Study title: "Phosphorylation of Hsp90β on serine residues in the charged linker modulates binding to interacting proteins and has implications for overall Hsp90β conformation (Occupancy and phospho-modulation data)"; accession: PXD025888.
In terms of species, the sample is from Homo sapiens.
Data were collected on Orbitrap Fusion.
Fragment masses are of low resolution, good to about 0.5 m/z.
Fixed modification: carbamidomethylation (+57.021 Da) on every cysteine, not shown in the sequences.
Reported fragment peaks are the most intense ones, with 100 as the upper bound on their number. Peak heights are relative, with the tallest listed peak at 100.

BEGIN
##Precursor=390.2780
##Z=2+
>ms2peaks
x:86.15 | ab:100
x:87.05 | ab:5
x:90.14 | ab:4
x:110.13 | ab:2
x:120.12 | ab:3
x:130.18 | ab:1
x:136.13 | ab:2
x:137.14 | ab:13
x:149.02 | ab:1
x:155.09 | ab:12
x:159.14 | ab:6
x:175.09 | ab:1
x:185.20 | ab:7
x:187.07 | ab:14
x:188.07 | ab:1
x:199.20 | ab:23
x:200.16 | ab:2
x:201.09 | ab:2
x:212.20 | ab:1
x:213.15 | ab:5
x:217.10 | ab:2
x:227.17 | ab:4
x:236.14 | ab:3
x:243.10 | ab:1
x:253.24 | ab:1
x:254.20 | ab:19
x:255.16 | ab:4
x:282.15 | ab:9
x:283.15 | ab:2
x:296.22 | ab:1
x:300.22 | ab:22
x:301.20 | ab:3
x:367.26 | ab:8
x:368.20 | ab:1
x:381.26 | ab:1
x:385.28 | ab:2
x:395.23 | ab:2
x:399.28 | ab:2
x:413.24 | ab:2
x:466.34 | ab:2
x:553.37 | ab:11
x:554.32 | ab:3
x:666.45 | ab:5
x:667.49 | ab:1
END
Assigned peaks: y(1) = 155.09; y(2) = 254.20; y(3) = 367.26; y(5) = 553.37; y(6) = 666.45; b(2) = 227.17; b(4) = 413.24; y(1)-H2O = 137.14; y(2)-H2O = 236.14; a(2) = 199.20; a(4) = 385.28; y(3) iso1 = 368.20; y(5) iso1 = 554.32; y(6) iso1 = 667.49
Interpretation: LLSVIVK[Label:13C(6)15N(2)]
Probability: 0.98
Bond coverage: 5 of 6; Measured neutral mass: 778.541 Da; Order not fixed by the main ion series: S3-V4